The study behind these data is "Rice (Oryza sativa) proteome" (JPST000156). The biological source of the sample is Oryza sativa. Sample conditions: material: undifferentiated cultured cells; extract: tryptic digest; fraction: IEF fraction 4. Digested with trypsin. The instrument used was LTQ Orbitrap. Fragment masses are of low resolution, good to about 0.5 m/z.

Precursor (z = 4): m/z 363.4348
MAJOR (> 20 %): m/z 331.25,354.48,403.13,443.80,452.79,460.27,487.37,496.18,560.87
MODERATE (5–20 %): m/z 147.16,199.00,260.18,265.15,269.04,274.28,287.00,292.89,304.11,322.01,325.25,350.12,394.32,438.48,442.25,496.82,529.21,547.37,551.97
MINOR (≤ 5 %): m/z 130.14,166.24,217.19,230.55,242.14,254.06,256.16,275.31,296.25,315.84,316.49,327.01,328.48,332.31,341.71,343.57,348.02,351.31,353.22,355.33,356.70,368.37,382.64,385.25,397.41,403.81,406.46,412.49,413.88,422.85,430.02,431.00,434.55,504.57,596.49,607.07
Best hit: TC[+57.0215]HAHPTVSEALK
Assignment confidence: 0.99
Could also be: -
Calculated monoisotopic mass: 1449.7034 Da
Explained intensity: 62%
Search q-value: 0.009
Order not shown by the fragments: T1-H5, P6-T7
Fragment annotation: {"452.79": "b8++", "560.87": "b10++", "487.37": "b9-H2O++", "443.80": "b8-H2O++", "331.25": "y3+", "496.18": "b9++", "460.27": "y4+", "403.13": "b7++", "274.28": "y5++", "551.97": "b10-H2O++", "260.18": "y2+", "547.37": "y5+", "304.11": "b5++", "147.16": "y1+", "130.14": "y1-NH3+", "422.85": "y8++"}